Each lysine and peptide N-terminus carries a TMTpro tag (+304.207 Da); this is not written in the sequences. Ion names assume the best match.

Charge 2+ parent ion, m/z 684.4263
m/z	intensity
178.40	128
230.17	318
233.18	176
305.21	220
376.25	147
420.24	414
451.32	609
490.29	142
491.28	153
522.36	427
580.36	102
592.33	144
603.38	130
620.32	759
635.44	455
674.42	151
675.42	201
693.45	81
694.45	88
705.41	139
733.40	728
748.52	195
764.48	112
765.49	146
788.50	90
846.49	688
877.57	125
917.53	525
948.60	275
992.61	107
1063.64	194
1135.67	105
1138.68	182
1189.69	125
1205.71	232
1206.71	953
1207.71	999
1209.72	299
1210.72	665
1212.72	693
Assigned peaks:
ion	m/z
y1+	451.32
y2+	522.36
y3+	635.44
y4+	748.52
y5+	877.57
y6+	948.60
b1+	420.24
b2+	491.28
b3+	620.32
b4+	733.40
b5+	846.49
b6+	917.53
a3+	592.33
a4+	705.41
parent-H2O++	675.42
tag ion	305.21
Call: DAEILAK
Est. probability: 98%
Elemental formula: C49[13C]14H108N10[15N]4O18
Theoretical neutral mass: 1366.8317 Da
Backbone bonds with an ion: 6 of 6
Protein: 10 kDa heat shock protein, mitochondrial (HSP10, P38910)
Position in protein: 96-102
Species: Saccharomyces cerevisiae

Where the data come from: Sample source (organism): Saccharomyces cerevisiae. Experimental condition: strain: W303; material: cells; genotype: wild type; medium: YEPD (yeast extract, peptone, glucose); method: TMT isobaric labelling. Enzymatic digestion was performed using trypsin. Fragment ions were generated by HCD.